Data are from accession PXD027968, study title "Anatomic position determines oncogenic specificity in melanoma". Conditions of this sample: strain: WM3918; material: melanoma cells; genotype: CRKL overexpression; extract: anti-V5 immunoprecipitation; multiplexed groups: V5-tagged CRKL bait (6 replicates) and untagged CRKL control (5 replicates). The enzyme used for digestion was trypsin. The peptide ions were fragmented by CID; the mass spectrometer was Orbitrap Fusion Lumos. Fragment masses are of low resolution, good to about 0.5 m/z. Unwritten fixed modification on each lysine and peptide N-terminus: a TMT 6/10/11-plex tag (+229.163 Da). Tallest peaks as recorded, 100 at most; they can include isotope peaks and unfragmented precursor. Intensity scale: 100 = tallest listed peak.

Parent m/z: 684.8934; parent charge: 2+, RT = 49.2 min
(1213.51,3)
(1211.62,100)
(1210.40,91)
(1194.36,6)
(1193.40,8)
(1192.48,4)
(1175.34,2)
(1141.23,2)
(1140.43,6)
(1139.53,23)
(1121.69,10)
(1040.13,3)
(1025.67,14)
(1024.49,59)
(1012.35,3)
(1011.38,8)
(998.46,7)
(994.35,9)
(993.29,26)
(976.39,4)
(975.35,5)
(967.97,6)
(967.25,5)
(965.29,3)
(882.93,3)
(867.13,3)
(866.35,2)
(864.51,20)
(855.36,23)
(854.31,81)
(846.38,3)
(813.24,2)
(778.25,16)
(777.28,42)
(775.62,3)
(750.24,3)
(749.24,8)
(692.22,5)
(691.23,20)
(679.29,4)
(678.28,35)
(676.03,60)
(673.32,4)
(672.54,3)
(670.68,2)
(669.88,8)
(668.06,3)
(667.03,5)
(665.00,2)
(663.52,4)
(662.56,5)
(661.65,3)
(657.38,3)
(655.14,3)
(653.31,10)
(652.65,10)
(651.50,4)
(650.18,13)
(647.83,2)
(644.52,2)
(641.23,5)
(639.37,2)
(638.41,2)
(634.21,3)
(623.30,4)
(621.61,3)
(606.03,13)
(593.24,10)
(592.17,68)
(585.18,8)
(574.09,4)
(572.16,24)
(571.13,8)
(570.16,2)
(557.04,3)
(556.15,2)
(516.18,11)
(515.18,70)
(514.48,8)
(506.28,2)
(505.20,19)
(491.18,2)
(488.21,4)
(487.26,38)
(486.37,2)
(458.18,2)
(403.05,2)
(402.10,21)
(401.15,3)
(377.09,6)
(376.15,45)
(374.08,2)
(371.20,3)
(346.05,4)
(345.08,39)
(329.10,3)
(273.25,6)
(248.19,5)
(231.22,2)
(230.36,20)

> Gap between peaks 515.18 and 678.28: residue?
The gap equals 163.10 and corresponds to tyrosine (Y), which has a residue mass of 163.06.

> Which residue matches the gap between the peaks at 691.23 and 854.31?
Here the gap is 163.08, a match for tyrosine (Y) with its residue mass of 163.06.

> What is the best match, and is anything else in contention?
DGIYVSEK (confidence 99%)

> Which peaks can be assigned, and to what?
- 376.15: y1
- 505.20: y2
- 592.17: y3
- 691.23: y4
- 854.31: y5
- 1024.49: y7
- 345.08: b1
- 402.10: b2
- 515.18: b3
- 678.28: b4
- 777.28: b5
- 993.29: b7
- 673.32: y4-H2O
- 846.38: b6-H2O
- 975.35: b7-H2O
- 374.08: a2
- 487.26: a3
- 676.03: parent-H2O++
- 377.09: y1 isotope
- 403.05: b2 isotope
- 506.28: y2 isotope
- 516.18: b3 isotope
- 593.24: y3 isotope
- 679.29: b4 isotope
- 692.22: y4 isotope
- 778.25: b5 isotope
- 855.36: y5 isotope
- 976.39: b7-H2O isotope
- 994.35: b7 isotope
- 1025.67: y7 isotope

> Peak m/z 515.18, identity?
m/z 515.18 = b3; the first 3 residues (DGI), charge 1+.

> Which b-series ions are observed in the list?
b1, b2, b3, b4, b5 and b7.

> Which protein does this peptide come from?
Large ribosomal subunit protein uL6 (RPL9, P32969), residues 177 to 184.